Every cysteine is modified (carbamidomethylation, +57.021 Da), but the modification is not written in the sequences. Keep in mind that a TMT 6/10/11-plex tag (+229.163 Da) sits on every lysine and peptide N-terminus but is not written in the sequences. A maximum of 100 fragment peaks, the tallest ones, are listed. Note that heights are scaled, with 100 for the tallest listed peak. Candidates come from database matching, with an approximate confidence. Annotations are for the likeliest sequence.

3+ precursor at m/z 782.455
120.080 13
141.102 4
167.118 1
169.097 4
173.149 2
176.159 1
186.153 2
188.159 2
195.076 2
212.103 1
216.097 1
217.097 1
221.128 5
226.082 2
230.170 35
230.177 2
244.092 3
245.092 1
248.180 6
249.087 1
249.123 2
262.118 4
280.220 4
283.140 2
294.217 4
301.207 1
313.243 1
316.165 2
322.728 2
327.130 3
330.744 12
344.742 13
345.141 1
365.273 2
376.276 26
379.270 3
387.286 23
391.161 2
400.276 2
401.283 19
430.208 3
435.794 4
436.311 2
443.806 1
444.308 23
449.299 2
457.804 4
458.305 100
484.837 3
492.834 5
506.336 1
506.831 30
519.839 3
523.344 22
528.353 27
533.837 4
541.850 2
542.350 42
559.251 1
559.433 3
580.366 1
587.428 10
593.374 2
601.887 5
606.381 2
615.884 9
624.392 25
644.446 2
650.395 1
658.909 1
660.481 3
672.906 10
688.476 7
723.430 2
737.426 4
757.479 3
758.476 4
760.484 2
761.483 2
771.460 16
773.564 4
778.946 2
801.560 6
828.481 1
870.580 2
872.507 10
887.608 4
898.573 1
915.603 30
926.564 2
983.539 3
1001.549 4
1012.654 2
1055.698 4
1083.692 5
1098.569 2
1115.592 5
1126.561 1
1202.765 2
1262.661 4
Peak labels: 376.276 -> y1+, 523.344 -> y2+, 624.392 -> y3+, 771.460 -> y4+, 872.507 -> y5+, 1001.549 -> y6+, 1115.592 -> y7+, 1262.661 -> y8+, 587.428 -> b1+, 294.217 -> b1++, 688.476 -> b2+, 344.742 -> b2++, 801.560 -> b3+, 401.283 -> b3++, 915.603 -> b4+, 458.305 -> b4++, 1012.654 -> b5+, 506.831 -> b5++, 1083.692 -> b6+, 542.350 -> b6++, 615.884 -> b7++, 672.906 -> b8++, 737.426 -> b9++, 606.381 -> y3-H2O+, 983.539 -> y6-H2O+, 1098.569 -> y7-NH3+, 898.573 -> b4-NH3+, 449.299 -> b4-H2O++, 533.837 -> b6-NH3++, 778.946 -> b10-H2O++, 559.433 -> a1+, 660.481 -> a2+, 773.564 -> a3+, 887.608 -> a4+, 1055.698 -> a6+, 141.102 -> int. PA-CO, 169.097 -> int. PA, 212.103 -> int. NP, 216.097 -> int. NE-CO, 221.128 -> int. TF-CO, 226.082 -> int. NE-H2O, 244.092 -> int. NE, 249.123 -> int. TF, 262.118 -> int. FN, 283.140 -> int. NPA, 316.165 -> int. PAF, 327.130 -> int. NET-H2O, 345.141 -> int. NET, 391.161 -> int. FNE, 430.208 -> int. NPAF, 559.251 -> int. PAFNE, 120.080 -> imm(F), 230.170 -> tag ion
Likeliest peptide: KTLNPAFNETFTFK, probability 99%
Calculated mass: 2344.3400 Da | From protein: Synaptotagmin-2 (Syt2, P29101) | Residues: 201-214 | Taxon: Rattus norvegicus | Observed mass: 2344.343 Da | Order taken from the database: none

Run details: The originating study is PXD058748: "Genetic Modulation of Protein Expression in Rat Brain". The sample was taken from Rattus norvegicus. Sample conditions: material: whole brain. Protease: trypsin. Instrument and fragmentation method: Orbitrap Fusion, HCD.